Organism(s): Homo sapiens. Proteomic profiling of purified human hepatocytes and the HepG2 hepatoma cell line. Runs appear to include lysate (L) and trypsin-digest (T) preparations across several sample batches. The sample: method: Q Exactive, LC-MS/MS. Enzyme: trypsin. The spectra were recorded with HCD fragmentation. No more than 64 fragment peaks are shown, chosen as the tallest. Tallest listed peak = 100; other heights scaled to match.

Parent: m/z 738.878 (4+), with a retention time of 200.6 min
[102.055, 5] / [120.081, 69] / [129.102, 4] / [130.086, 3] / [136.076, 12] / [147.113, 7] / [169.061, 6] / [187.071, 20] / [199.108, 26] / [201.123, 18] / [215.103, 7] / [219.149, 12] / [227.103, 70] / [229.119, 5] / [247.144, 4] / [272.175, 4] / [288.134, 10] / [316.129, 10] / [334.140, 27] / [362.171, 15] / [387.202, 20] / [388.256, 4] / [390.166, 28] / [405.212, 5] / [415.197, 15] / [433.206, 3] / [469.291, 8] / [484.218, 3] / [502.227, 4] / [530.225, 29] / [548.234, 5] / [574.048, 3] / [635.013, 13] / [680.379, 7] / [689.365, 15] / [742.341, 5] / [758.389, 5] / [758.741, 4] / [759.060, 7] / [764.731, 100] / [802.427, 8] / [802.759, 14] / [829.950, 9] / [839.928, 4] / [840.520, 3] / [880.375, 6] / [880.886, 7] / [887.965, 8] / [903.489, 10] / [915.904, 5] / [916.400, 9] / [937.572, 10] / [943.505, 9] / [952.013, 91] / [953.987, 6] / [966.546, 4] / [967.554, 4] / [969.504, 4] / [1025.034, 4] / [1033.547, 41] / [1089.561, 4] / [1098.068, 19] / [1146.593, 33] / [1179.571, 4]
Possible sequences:
1. EGFVDLPEYPFGLESRVATRWDIQK 99%
PTMs: none
Elemental formula: C136H202N34O40
Monoisotopic mass: 2951.4818 Da
Share of listed intensity explained: 84%
Bond coverage: 14 of 24
Precursor neutral mass: 2951.483 Da
Residues whose order the peaks leave open: E1-G2, G12-E14, S15-R20, W21-D22, I23-Q24
Marked peaks:
[102.055, 5] "a1" / [120.081, 69] "F immonium" / [129.102, 4] "y1-H2O" / [130.086, 3] "y1-NH3" / [136.076, 12] "Y immonium" / [147.113, 7] "y1" / [169.061, 6] "b2-H2O" / [187.071, 20] "b2" / [199.108, 26] "int. PE-CO" / [201.123, 18] "int. DL-CO" / [215.103, 7] "int. VD" / [219.149, 12] "int. FV-CO" / [227.103, 70] "int. PE" / [229.119, 5] "int. DL" / [247.144, 4] "int. FV" / [272.175, 4] "none" / [288.134, 10] "none" / [316.129, 10] "b3-H2O" / [334.140, 27] "b3" / [362.171, 15] "int. FVD" / [387.202, 20] "none" / [388.256, 4] "y3" / [390.166, 28] "int. PEY" / [405.212, 5] "a4" / [415.197, 15] "b4-H2O" / [433.206, 3] "b4" / [469.291, 8] "none" / [484.218, 3] "none" / [502.227, 4] "none" / [530.225, 29] "b5-H2O" / [548.234, 5] "b5" / [574.048, 3] "none" / [635.013, 13] "y16³⁺" / [680.379, 7] "y11²⁺" / [689.365, 15] "y5" / [742.341, 5] "none" / [758.389, 5] "none" / [758.741, 4] "none" / [759.060, 7] "none" / [764.731, 100] "y19³⁺" / [802.427, 8] "y20³⁺" / [802.759, 14] "y20³⁺ 13C" / [829.950, 9] "y14²⁺" / [839.928, 4] "none" / [840.520, 3] "none" / [880.375, 6] "none" / [880.886, 7] "none" / [887.965, 8] "none" / [903.489, 10] "y15²⁺" / [915.904, 5] "none" / [916.400, 9] "none" / [937.572, 10] "none" / [943.505, 9] "y16-NH3²⁺" / [952.013, 91] "y16²⁺" / [953.987, 6] "none" / [966.546, 4] "none" / [967.554, 4] "none" / [969.504, 4] "none" / [1025.034, 4] "y17-NH3²⁺" / [1033.547, 41] "y17²⁺" / [1089.561, 4] "y18-NH3²⁺" / [1098.068, 19] "y18²⁺" / [1146.593, 33] "y19²⁺" / [1179.571, 4] "none"